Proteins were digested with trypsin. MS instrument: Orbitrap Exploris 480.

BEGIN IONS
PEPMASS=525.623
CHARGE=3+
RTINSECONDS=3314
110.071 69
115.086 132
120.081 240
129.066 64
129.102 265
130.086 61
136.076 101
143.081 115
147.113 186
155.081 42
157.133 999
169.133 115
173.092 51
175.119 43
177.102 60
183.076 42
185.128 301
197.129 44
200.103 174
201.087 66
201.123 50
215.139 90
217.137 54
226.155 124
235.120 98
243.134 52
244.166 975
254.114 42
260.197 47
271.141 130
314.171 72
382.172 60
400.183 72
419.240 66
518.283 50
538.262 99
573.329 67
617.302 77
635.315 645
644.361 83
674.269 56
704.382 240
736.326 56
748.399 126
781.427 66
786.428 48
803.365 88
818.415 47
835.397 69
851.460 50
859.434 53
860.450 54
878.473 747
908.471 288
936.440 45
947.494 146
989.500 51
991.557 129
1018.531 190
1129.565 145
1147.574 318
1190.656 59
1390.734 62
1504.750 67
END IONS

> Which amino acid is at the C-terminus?
K, that is, lysine.

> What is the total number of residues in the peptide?
Residue count: 15.

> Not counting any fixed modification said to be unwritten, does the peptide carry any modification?
Modifications to report: none.

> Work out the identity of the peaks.
| m/z | ion |
|---|---|
| 110.07 | immonium H |
| 115.09 | internal AA-CO |
| 129.10 | y_1-H2O |
| 130.09 | y_1-NH3 |
| 143.08 | internal AA |
| 147.11 | y_1 |
| 157.13 | a_2 |
| 173.09 | internal EA-CO |
| 183.08 | internal EA-H2O |
| 185.13 | b_2 |
| 197.13 | internal LT-H2O |
| 200.10 | internal AQ |
| 201.09 | internal EA |
| 215.14 | internal LT |
| 226.16 | y_2-H2O |
| 235.12 | internal PH |
| 243.13 | internal IE |
| 244.17 | y_2 |
| 271.14 | internal AAQ |
| 314.17 | b_3 |
| 400.18 | internal EAAQ |
| 419.24 | internal LPHA |
| 573.33 | y_5 |
| 635.32 | internal PHALTD |
| 644.36 | y_6 |
| 781.43 | y_7 |
| 878.47 | y_8 |
| 991.56 | y_9 |
| 1190.66 | y_11 |
| 1390.73 | y_13 |

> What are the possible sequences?
1. AIEAAQLPHALTDPK 0.99

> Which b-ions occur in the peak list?
b2 and b3.

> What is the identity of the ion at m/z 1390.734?
The ion y_13 gives the peak at m/z 1390.734; it corresponds to the last 13 residues (EAAQLPHALTDPK), charge 1+.

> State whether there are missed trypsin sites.
Missed cleavages: none.